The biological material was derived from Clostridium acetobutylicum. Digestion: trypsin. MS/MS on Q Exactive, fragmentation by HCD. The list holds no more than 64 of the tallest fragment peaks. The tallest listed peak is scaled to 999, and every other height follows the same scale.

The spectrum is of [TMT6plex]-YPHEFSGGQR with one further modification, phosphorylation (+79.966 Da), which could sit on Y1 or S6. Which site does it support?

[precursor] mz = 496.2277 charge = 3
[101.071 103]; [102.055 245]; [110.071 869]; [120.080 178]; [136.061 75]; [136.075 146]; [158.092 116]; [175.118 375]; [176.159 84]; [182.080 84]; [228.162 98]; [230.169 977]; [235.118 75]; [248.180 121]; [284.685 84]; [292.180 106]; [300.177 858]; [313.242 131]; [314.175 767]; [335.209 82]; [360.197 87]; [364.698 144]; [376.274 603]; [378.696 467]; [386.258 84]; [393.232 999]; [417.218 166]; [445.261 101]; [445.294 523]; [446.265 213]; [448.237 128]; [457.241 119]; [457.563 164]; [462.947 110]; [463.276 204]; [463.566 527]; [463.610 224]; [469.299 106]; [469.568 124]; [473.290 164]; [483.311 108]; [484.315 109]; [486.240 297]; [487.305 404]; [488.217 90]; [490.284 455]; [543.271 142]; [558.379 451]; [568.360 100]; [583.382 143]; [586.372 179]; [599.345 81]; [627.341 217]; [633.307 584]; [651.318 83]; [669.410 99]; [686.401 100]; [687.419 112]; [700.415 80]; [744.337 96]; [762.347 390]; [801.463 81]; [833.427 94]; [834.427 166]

It sits on S6: [TMT6plex]-YPHEFS[Phospho]GGQR. The signal assigned to b3^2+ at 314.175, b4^2+ at 378.696 and b1 at 393.232 is compatible with S6 and not with Y1.

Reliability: almost certain
Labelled peaks:
y1: 175.118
y3: 360.197
y4: 417.218
b1: 393.232
b2: 490.284
b3: 627.341
b3^2+: 314.175
b4^2+: 378.696
y1-17: 158.092
y5-98: 486.240
y6-98: 633.307
y7-98: 762.347
a3: 599.345
parent-98^3+: 463.566
internal PH: 235.118
immonium Q: 101.071
immonium E: 102.055
immonium H: 110.071
immonium F: 120.080
immonium Y: 136.075
intact tag: 230.169